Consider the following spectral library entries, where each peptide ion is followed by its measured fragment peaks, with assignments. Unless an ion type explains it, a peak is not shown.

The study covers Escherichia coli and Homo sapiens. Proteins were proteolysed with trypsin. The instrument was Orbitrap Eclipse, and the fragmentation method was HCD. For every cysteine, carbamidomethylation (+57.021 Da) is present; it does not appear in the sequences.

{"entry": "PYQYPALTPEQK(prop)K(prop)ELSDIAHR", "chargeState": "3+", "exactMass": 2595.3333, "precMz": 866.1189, "data": [
  {"mz": 110.071, "intensity": 5, "ion": "H immonium"},
  {"mz": 136.075, "intensity": 22, "ion": "Y immonium"},
  {"mz": 141.102, "intensity": 5, "ion": "internal PA-CO"},
  {"mz": 169.097, "intensity": 12, "ion": "internal PA"},
  {"mz": 175.118, "intensity": 27, "ion": "y1"},
  {"mz": 199.107, "intensity": 5, "ion": "internal TP"},
  {"mz": 201.123, "intensity": 5, "ion": "internal LS"},
  {"mz": 227.102, "intensity": 6, "ion": "internal PE"},
  {"mz": 233.128, "intensity": 39, "ion": "a2"},
  {"mz": 261.123, "intensity": 40, "ion": "b2"},
  {"mz": 264.134, "intensity": 12, "ion": "internal YQ-CO"},
  {"mz": 282.181, "intensity": 18, "ion": "internal PAL"},
  {"mz": 292.129, "intensity": 20, "ion": "internal YQ"},
  {"mz": 312.177, "intensity": 14, "ion": "y2"},
  {"mz": 313.186, "intensity": 5, "ion": "internal QK(prop)"},
  {"mz": 332.161, "intensity": 6, "ion": "internal YPA"},
  {"mz": 355.161, "intensity": 9, "ion": "internal PEQ"},
  {"mz": 361.188, "intensity": 6, "ion": "a3"},
  {"mz": 372.154, "intensity": 5, "ion": "b3-NH3"},
  {"mz": 383.214, "intensity": 12, "ion": "y3"},
  {"mz": 383.229, "intensity": 7, "ion": "internal PALT"},
  {"mz": 389.181, "intensity": 100, "ion": "b3"},
  {"mz": 496.299, "intensity": 23, "ion": "y4"},
  {"mz": 524.250, "intensity": 18, "ion": "a4"},
  {"mz": 539.283, "intensity": 10, "ion": "internal PEQK(prop)"},
  {"mz": 552.245, "intensity": 35, "ion": "b4"},
  {"mz": 609.324, "intensity": 6, "ion": "internal PALTPE"},
  {"mz": 611.324, "intensity": 12, "ion": "y5"},
  {"mz": 698.357, "intensity": 26, "ion": "y6"},
  {"mz": 710.388, "intensity": 9, "ion": "y11-NH3 2+"},
  {"mz": 720.335, "intensity": 7, "ion": "b6"},
  {"mz": 723.400, "intensity": 8, "ion": "internal PEQK(prop)K(prop)"},
  {"mz": 811.441, "intensity": 24, "ion": "y7"},
  {"mz": 823.431, "intensity": 7, "ion": "y13-NH3 2+"},
  {"mz": 823.932, "intensity": 7, "ion": "y13-NH3 2+ iso1"},
  {"mz": 831.942, "intensity": 51, "ion": "y13 2+"},
  {"mz": 833.421, "intensity": 9, "ion": "b7"},
  {"mz": 852.448, "intensity": 7, "ion": "internal PEQK(prop)K(prop)E"},
  {"mz": 860.445, "intensity": 7, "ion": "parent-NH3 3+"},
  {"mz": 882.467, "intensity": 16, "ion": "y14 2+"},
  {"mz": 916.456, "intensity": 6, "ion": "b8-H2O"},
  {"mz": 922.469, "intensity": 11, "ion": "y8-H2O"},
  {"mz": 934.465, "intensity": 16, "ion": "b8"},
  {"mz": 940.483, "intensity": 44, "ion": "y8"},
  {"mz": 1014.045, "intensity": 12, "ion": "y17-H2O 2+"},
  {"mz": 1023.053, "intensity": 81, "ion": "y17 2+"},
  {"mz": 1096.070, "intensity": 6, "ion": "y18-NH3 2+"},
  {"mz": 1104.580, "intensity": 23, "ion": "y18 2+"},
  {"mz": 1124.604, "intensity": 33, "ion": "y9"},
  {"mz": 1160.105, "intensity": 12, "ion": "y19-NH3 2+"},
  {"mz": 1168.607, "intensity": 5, "ion": "y19 2+"},
  {"mz": 1308.724, "intensity": 16, "ion": "y10"},
  {"mz": 1436.787, "intensity": 6, "ion": "y11"},
  {"mz": 1565.826, "intensity": 6, "ion": "y12"},
  {"mz": 1662.877, "intensity": 39, "ion": "y13"}
]}
How sure: 0.90

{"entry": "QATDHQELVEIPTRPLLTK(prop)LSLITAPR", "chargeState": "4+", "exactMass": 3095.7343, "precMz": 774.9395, "data": [
  {"mz": 110.071, "intensity": 5, "ion": "H immonium"},
  {"mz": 173.128, "intensity": 10, "ion": "internal LS-CO"},
  {"mz": 175.119, "intensity": 12, "ion": "y1"},
  {"mz": 197.128, "intensity": 8, "ion": "internal LT-H2O"},
  {"mz": 201.123, "intensity": 13, "ion": "internal LS"},
  {"mz": 215.139, "intensity": 10, "ion": "internal LT"},
  {"mz": 229.118, "intensity": 6, "ion": "internal VE"},
  {"mz": 243.134, "intensity": 6, "ion": "internal EL"},
  {"mz": 255.145, "intensity": 11, "ion": "y2-NH3"},
  {"mz": 272.172, "intensity": 9, "ion": "y2"},
  {"mz": 343.209, "intensity": 11, "ion": "y3"},
  {"mz": 396.667, "intensity": 9, "ion": "b7-H2O 2+"},
  {"mz": 405.672, "intensity": 6, "ion": "b7 2+"},
  {"mz": 444.256, "intensity": 49, "ion": "y4"},
  {"mz": 453.209, "intensity": 12, "ion": "b8-H2O 2+"},
  {"mz": 462.215, "intensity": 8, "ion": "b8 2+"},
  {"mz": 502.744, "intensity": 5, "ion": "b9-H2O 2+"},
  {"mz": 511.749, "intensity": 6, "ion": "b9 2+"},
  {"mz": 557.341, "intensity": 55, "ion": "y5"},
  {"mz": 567.265, "intensity": 12, "ion": "b10-H2O 2+"},
  {"mz": 576.270, "intensity": 15, "ion": "b10 2+"},
  {"mz": 664.271, "intensity": 5, "ion": "b6-NH3"},
  {"mz": 670.425, "intensity": 25, "ion": "y6"},
  {"mz": 757.456, "intensity": 57, "ion": "y7"},
  {"mz": 793.312, "intensity": 11, "ion": "b7-NH3"},
  {"mz": 810.340, "intensity": 7, "ion": "b7"},
  {"mz": 870.541, "intensity": 22, "ion": "y8"},
  {"mz": 906.395, "intensity": 16, "ion": "b8-NH3"},
  {"mz": 908.063, "intensity": 6, "ion": "y16-H2O 2+"},
  {"mz": 917.070, "intensity": 100, "ion": "y16 2+"},
  {"mz": 923.420, "intensity": 12, "ion": "b8"},
  {"mz": 971.524, "intensity": 5, "ion": "b17 2+"},
  {"mz": 973.611, "intensity": 11, "ion": "y17 2+"},
  {"mz": 974.113, "intensity": 15, "ion": "y17 2+ iso1"},
  {"mz": 1005.466, "intensity": 8, "ion": "b9-NH3"},
  {"mz": 1013.045, "intensity": 19, "ion": "b18-H2O 2+"},
  {"mz": 1022.054, "intensity": 27, "ion": "b18 2+"},
  {"mz": 1038.134, "intensity": 19, "ion": "y18 2+"},
  {"mz": 1038.635, "intensity": 30, "ion": "y18 2+ iso1"},
  {"mz": 1087.670, "intensity": 7, "ion": "y19 2+"},
  {"mz": 1105.103, "intensity": 7, "ion": "b19-H2O 2+"},
  {"mz": 1105.601, "intensity": 10, "ion": "b19-NH3 2+"},
  {"mz": 1114.108, "intensity": 8, "ion": "b19 2+"},
  {"mz": 1114.609, "intensity": 14, "ion": "b19 2+ iso1"},
  {"mz": 1134.509, "intensity": 20, "ion": "b10-NH3"},
  {"mz": 1151.533, "intensity": 19, "ion": "b10"},
  {"mz": 1205.157, "intensity": 6, "ion": "b21-H2O 2+"},
  {"mz": 1247.594, "intensity": 7, "ion": "b11-NH3"},
  {"mz": 1264.624, "intensity": 7, "ion": "b11"}
]}
How sure: 0.90